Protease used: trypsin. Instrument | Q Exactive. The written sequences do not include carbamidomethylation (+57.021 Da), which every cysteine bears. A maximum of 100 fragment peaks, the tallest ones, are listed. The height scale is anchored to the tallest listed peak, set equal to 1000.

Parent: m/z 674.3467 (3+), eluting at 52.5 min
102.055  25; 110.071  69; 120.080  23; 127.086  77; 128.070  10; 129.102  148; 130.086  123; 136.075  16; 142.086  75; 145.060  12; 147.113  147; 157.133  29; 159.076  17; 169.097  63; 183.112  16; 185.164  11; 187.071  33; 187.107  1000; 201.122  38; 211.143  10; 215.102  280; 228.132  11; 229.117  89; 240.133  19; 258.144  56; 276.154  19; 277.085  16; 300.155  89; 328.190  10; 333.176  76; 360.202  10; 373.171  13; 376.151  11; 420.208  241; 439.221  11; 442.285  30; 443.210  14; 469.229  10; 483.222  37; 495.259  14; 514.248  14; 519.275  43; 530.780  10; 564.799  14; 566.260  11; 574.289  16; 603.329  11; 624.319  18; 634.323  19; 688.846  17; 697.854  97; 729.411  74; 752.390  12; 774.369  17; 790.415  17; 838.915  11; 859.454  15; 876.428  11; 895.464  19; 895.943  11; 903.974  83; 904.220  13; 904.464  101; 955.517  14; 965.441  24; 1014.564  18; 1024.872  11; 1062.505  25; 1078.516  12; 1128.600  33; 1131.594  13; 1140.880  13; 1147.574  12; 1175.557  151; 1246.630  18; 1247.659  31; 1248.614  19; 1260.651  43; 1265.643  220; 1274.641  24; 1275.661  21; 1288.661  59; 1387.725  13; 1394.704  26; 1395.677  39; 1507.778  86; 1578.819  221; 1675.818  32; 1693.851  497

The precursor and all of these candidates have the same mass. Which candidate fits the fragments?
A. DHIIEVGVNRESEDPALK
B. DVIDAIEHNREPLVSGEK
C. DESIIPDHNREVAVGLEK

Select B (DVIDAIEHNREPLVSGEK). Matches (b and y ions) = 2 for A, 20 for B and 2 for C.

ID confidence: almost certain
Ions assigned: immonium E = 102.055, immonium H = 110.071, y1-H2O = 129.102, y1-NH3 = 130.086, internal SG = 145.060, y1 = 147.113, internal DA-CO = 159.076, internal DA = 187.071, a2 = 187.107, internal ID-CO = 201.122, internal PL = 211.143, b2 = 215.102, internal ID = 229.117, y2-H2O = 258.144, y2 = 276.154, internal IDA = 300.155, b3 = 328.190, y3 = 333.176, internal VSGE = 373.171, y4 = 420.208, b4 = 443.210, b5 = 514.248, y5 = 519.275, y10++ = 564.799, y11-H2O++ = 624.319, y12-H2O++ = 688.846, y12++ = 697.854, y7 = 729.411, y15-NH3++ = 838.915, y16-NH3++ = 895.464, y16++ = 903.974, y9 = 1014.564, y10 = 1128.600, y11-H2O = 1247.659, y11-NH3 = 1248.614, y11 = 1265.643, y12 = 1394.704, y13 = 1507.778, y14 = 1578.819, y15-H2O = 1675.818, y15 = 1693.851